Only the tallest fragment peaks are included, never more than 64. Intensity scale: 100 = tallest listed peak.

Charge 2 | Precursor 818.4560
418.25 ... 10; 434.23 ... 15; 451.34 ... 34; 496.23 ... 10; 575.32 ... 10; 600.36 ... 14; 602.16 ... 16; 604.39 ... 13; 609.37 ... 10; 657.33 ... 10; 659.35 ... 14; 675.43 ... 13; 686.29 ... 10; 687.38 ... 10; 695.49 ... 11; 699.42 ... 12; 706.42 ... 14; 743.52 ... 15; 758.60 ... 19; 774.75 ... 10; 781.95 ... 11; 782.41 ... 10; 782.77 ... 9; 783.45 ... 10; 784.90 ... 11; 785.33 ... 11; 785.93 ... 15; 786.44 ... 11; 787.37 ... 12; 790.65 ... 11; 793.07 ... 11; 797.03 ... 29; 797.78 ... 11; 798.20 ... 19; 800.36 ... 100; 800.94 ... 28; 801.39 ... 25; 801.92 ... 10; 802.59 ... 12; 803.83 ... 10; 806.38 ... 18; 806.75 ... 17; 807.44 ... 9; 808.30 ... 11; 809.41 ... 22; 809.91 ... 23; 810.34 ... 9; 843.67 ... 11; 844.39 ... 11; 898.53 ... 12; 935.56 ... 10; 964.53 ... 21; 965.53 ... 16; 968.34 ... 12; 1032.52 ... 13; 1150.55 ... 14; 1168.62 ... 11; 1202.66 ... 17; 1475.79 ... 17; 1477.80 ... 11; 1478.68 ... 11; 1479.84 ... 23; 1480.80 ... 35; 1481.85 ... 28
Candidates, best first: {"[TMTpro]-EGIAFLYSLYR": "strong"}
Modifications: a TMTpro tag on the N-terminus
Molecular formula: C72[13C]7H119N15[15N]2O20
Theoretical neutral mass: 1634.8993 Da
Mass error: -1.1 ppm
Explained intensity: 14%
Backbone bonds with an ion: 5 of 10
Source protein: DNA excision repair protein ERCC-6-like (ERCC6L, Q2NKX8)
Species: Homo sapiens
Residues whose order the peaks leave open: G2-I3, F5-L6, Y7-S8, L9-R11
Marked peaks: b1 at 434.23, y3 at 451.34, b3 at 604.39, b4-H2O at 657.33, b4 at 675.43, p-H2O++ at 809.41, b6 at 935.56, y8 at 1032.52, y10 at 1202.66

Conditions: The sample was obtained from Homo sapiens. Ramos cells treated with competitors (50 µM, 3 h) then alkyne probes (10 µM, 1 h); lysate click-conjugated to biotin-azide, streptavidin-enriched, on-bead trypsin digest, TMT labelled, fractionated; C18 nanoLC, Orbitrap MS3-based TMT quantification. Sample conditions: strain: Ramos; material: cells; extract: streptavidin enrichment of probe-labelled proteins (protein-directed ABPP); method: TMT multiplex, MS3, Orbitrap; multiplexed conditions: DMSO or competitors FWG-1A, FWG-1B, FWG-2A, FWG-2B (50 µM, 3 h) followed by alkyne probes FWG-3A, FWG-3B, FWG-4A, FWG-4B (10 µM, 1 h); fraction: 01. The digest was prepared with trypsin. Peptides were fragmented with CID. Fragment masses are of low resolution, good to about 0.5 m/z.